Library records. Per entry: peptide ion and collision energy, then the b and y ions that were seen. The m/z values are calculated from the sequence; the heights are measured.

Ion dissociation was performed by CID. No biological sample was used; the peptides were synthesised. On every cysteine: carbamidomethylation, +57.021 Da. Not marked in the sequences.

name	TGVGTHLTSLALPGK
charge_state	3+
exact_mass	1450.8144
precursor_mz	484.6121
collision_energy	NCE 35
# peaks
147.1128/1 <y1>
151.0972/1 <y3 2+>
159.0764/5 <b2>
204.1343/1 <y2>
207.6392/1 <y4 2+>
243.1577/1 <y5 2+>
258.1448/6 <b3>
277.1401/1 <b6 2+>
299.6998/2 <y6 2+>
301.1870/16 <y3>
315.1663/1 <b4>
343.2158/1 <y7 2+>
384.2060/3 <b8 2+>
393.7396/1 <y8 2+>
414.2711/8 <y4>
427.7220/1 <b9 2+>
450.2816/1 <y9 2+>
484.2640/1 <b10 2+>
485.3082/1 <y5>
518.8111/3 <y10 2+>
553.2729/2 <b6>
569.3350/6 <y11 2+>
576.3246/2 <b12 2+>
598.3923/100 <y6>
624.8510/1 <b13 2+>
653.3617/1 <b14 2+>
675.8906/17 <y14 2+>
685.4243/8 <y7>
767.4046/2 <b8>
786.4720/5 <y8>
854.4366/2 <b9>
899.5560/1 <y9>
967.5208/1 <b10>
1036.6150/1 <y10>
1038.5579/1 <b11>
1137.6626/1 <y11>
1151.6418/1 <b12>
1194.6841/1 <y12>

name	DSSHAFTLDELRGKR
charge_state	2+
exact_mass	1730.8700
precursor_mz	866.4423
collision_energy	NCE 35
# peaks
303.2139/1 <y2>
360.2354/2 <y3>
427.1572/2 <b4>
430.2009/1 <b8 2+>
437.2487/1 <y7 2+>
498.1943/5 <b5>
516.3365/1 <y4>
544.3146/1 <y9 2+>
552.2357/1 <b10 2+>
608.7776/1 <b11 2+>
617.8488/1 <y10 2+>
629.4205/5 <y5>
645.2627/4 <b6>
653.3673/2 <y11 2+>
686.8282/1 <b12 2+>
715.3389/1 <b13 2+>
721.8968/3 <y12 2+>
746.3104/2 <b7>
758.4631/27 <y6>
765.4128/3 <y13 2+>
779.3864/2 <b14 2+>
808.9288/100 <y14 2+>
859.3945/1 <b8>
873.4901/1 <y7>
974.4214/19 <b9>
986.5742/1 <y8>
1087.6218/2 <y9>
1103.4640/3 <b10>
1216.5481/1 <b11>
1234.6902/1 <y10>
1305.7274/1 <y11>
1372.6492/2 <b12>
1429.6707/1 <b13>
1442.7863/5 <y12>
1529.8184/1 <y13>
1557.7656/14 <b14>

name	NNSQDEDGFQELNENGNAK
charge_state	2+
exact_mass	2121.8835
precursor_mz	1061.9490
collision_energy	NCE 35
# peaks
316.1252/1 <b3>
332.1928/2 <y3>
389.2143/11 <y4>
444.1837/6 <b4>
503.2572/23 <y5>
559.2107/11 <b5>
632.2998/28 <y6>
632.3018/28 <y11 2+>
688.2533/7 <b6>
746.3428/100 <y7>
782.8474/3 <y14 2+>
803.2802/30 <b7>
840.3608/3 <y15 2+>
859.4268/64 <y8>
860.3017/38 <b8>
904.3901/20 <y16 2+>
947.9061/52 <y17 2+>
988.4694/69 <y9>
1007.3701/18 <b9>
1116.5280/51 <y10>
1135.4287/14 <b10>
1263.5964/17 <y11>
1264.4713/33 <b11>
1320.6179/59 <y12>
1377.5553/29 <b12>
1435.6448/31 <y13>
1491.5983/9 <b13>
1564.6874/18 <y14>
1620.6409/12 <b14>
1679.7144/22 <y15>
1734.6837/4 <b15>
1791.7052/5 <b16>
1807.7729/5 <y16>
1894.8049/1 <y17>
1905.7482/2 <b17>
1976.7853/2 <b18>

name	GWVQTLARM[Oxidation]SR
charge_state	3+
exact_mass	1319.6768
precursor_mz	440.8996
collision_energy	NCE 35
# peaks
131.5791/1 <y2 2+>
175.1190/1 <y1>
205.0968/1 <y3 2+>
244.1080/100 <b2>
262.1510/1 <y2>
283.1474/3 <y4 2+>
318.6660/14 <y5 2+>
343.1765/21 <b3>
375.2080/8 <y6 2+>
409.1864/3 <y3>
425.7318/28 <y7 2+>
456.7561/1 <b8 2+>
471.2350/4 <b4>
489.7611/95 <y8 2+>
530.2739/9 <b9 2+>
565.2875/1 <y4>
572.2827/2 <b5>
573.7899/1 <b10 2+>
632.3350/1 <y10 2+>
636.3246/1 <y5>
685.3668/3 <b6>
749.4087/1 <y6>
756.4039/1 <b7>
850.4564/1 <y7>
1077.5834/1 <y9>

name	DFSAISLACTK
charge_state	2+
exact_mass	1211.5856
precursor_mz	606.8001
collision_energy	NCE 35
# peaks
248.1605/3 <y2>
263.1026/12 <b2>
350.1347/7 <b3>
408.1911/38 <y3>
421.1718/14 <b4>
432.2364/1 <y8 2+>
475.7524/6 <y9 2+>
479.2282/52 <y4>
534.2559/61 <b5>
592.3123/20 <y5>
621.2878/6 <b6>
679.3444/100 <y6>
734.3719/18 <b7>
792.4284/41 <y7>
805.4091/33 <b8>
863.4655/15 <y8>
950.4976/31 <y9>
965.4397/11 <b9>

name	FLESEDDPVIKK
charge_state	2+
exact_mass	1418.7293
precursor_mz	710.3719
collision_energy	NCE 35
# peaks
261.1598/8 <b2>
275.2078/5 <y2>
388.2918/4 <y3>
390.2024/6 <b3>
472.2584/1 <y8 2+>
477.2344/2 <b4>
487.3603/1 <y4>
515.7744/4 <y9 2+>
580.2957/18 <y10 2+>
584.4130/100 <y5>
606.2770/4 <b5>
636.8377/6 <y11 2+>
637.3192/3 <b11 2+>
699.4399/16 <y6>
721.3039/5 <b6>
814.4669/16 <y7>
836.3309/48 <b7>
943.5095/10 <y8>
1030.5415/28 <y9>
1032.4520/6 <b9>
1145.5361/8 <b10>
1159.5841/23 <y10>
1272.6682/1 <y11>
1273.6311/3 <b11>

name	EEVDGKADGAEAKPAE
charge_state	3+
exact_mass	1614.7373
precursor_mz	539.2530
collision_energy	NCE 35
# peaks
219.0975/1 <y2>
258.1448/2 <y5 2+>
259.0925/6 <b2>
316.1503/9 <y3>
322.6661/14 <y6 2+>
358.1609/10 <b3>
358.1847/10 <y7 2+>
365.1743/1 <b7 2+>
386.6954/7 <y8 2+>
422.6878/9 <b8 2+>
444.2089/28 <y9 2+>
444.2453/28 <y4>
451.1985/1 <b9 2+>
473.1878/1 <b4>
486.7171/2 <b10 2+>
515.2824/89 <y5>
530.2093/2 <b5>
543.7749/1 <y11 2+>
551.2384/3 <b11 2+>
572.2856/39 <y12 2+>
586.7570/1 <b12 2+>
629.7991/100 <y13 2+>
644.3250/74 <y6>
658.3043/1 <b6>
679.3333/38 <y14 2+>
699.3308/1 <b14 2+>
715.3621/3 <y7>
729.3414/1 <b7>
734.8494/3 <b15 2+>
772.3835/4 <y8>
844.3683/1 <b8>
887.4105/1 <y9>
901.3898/1 <b9>
958.4476/1 <y10>
972.4269/1 <b10>
1086.5426/1 <y11>
1101.4695/1 <b11>
1172.5066/1 <b12>
1300.6016/1 <b13>

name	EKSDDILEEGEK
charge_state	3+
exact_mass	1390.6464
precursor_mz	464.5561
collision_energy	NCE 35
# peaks
147.1128/3 <y1>
167.0921/1 <y3 2+>
173.0921/1 <b3 2+>
231.6134/1 <y4 2+>
258.1448/2 <b2>
276.1554/2 <y2>
288.1190/1 <b5 2+>
296.1347/9 <y5 2+>
333.1768/14 <y3>
344.6610/17 <b6 2+>
345.1768/5 <b3>
352.6767/95 <y6 2+>
401.2031/36 <b7 2+>
409.2187/8 <y7 2+>
460.2038/1 <b4>
524.2457/1 <y9 2+>
530.2457/7 <b9 2+>
567.7617/2 <y10 2+>
575.2308/18 <b5>
591.2620/100 <y5>
623.2777/6 <b11 2+>
631.8091/2 <y11 2+>
688.3148/38 <b6>
704.3461/70 <y6>
801.3989/4 <b7>
817.4302/2 <y7>
930.4415/1 <b8>
932.4571/1 <y8>

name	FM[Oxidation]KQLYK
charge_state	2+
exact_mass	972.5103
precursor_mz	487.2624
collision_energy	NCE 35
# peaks
147.1128/9 <y1>
276.1360/1 <b4 2+>
276.1630/1 <y4 2+>
295.1111/19 <b2>
310.1761/22 <y2>
332.6780/1 <b5 2+>
340.2105/6 <y5 2+>
413.7282/29 <y6 2+>
414.2097/10 <b6 2+>
423.2061/18 <b3>
423.2602/18 <y3>
551.2646/30 <b4>
551.3188/30 <y4>
664.3487/17 <b5>
679.4138/100 <y5>
826.4492/5 <y6>
827.4120/38 <b6>

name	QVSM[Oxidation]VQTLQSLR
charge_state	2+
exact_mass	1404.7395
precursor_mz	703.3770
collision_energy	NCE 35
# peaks
228.1343/10 <b2>
288.2030/12 <y2>
315.1663/3 <b3>
359.2163/2 <y6 2+>
375.2350/66 <y3>
423.2456/1 <y7 2+>
462.2017/10 <b4>
472.7798/7 <y8 2+>
503.2936/100 <y4>
546.2975/5 <y9 2+>
561.2701/21 <b5>
589.8135/54 <y10 2+>
616.3777/50 <y5>
639.3477/28 <y11 2+>
689.3287/22 <b6>
717.4254/81 <y6>
790.3763/14 <b7>
845.4839/100 <y7>
903.4604/24 <b8>
944.5524/45 <y8>
1031.5190/24 <b9>
1091.5878/8 <y9>
1118.5510/4 <b10>
1178.6198/80 <y10>
1231.6351/17 <b11>
1277.6882/4 <y11>

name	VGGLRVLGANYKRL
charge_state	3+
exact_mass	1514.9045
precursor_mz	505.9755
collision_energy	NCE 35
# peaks
157.0972/1 <b2>
208.6526/1 <y3 2+>
214.1186/1 <b3>
242.1555/1 <b5 2+>
288.2030/2 <y2>
290.1843/3 <y4 2+>
291.6897/1 <b6 2+>
327.2027/1 <b4>
347.2057/6 <y5 2+>
376.7425/1 <b8 2+>
382.7243/4 <y6 2+>
411.2350/6 <y7 2+>
412.2610/2 <b9 2+>
416.2980/9 <y3>
467.7771/1 <y8 2+>
483.3038/2 <b5>
517.3113/1 <y9 2+>
550.8142/2 <b11 2+>
579.3613/11 <y4>
582.3722/3 <b6>
595.3618/4 <y10 2+>
614.8617/1 <b12 2+>
680.4146/32 <y12 2+>
693.4042/9 <y5>
695.4563/5 <b7>
708.9254/100 <y13 2+>
752.4777/4 <b8>
764.4413/1 <y6>
821.4628/6 <y7>
823.5148/7 <b9>
934.5469/1 <y8>
937.5578/3 <b10>
1033.6152/1 <y9>
1100.6211/1 <b11>
1228.7161/1 <b12>